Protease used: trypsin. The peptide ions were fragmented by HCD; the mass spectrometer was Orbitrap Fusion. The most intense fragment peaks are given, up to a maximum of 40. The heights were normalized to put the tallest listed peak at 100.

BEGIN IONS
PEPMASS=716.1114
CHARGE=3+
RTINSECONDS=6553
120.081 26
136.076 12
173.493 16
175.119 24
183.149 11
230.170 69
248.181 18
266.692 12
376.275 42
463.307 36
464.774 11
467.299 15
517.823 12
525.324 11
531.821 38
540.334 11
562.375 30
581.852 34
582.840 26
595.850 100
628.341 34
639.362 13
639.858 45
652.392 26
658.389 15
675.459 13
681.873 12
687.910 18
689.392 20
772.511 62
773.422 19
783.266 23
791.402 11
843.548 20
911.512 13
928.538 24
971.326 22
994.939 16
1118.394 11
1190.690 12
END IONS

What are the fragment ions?
* 376.275 = y1 +K[+229.1629]
* 463.307 = y2 +S
* 562.375 = y3 +V
* 675.459 = y4 +L
* 772.511 = y5 +P
* 843.548 = y6 +A
* 467.299 = b4++
* 531.821 = b5++ +E
* 1190.690 = b6 +Q
* 595.850 = b6++
* 652.392 = b7++ +I
* 687.910 = b8++ +A
* 120.081 = imm(F)
* 230.170 = tag ion

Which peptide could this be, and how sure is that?
[+229.1629]-K[+229.1629]FAQEQIAPLVSK[+229.1629]
Certainty: 99%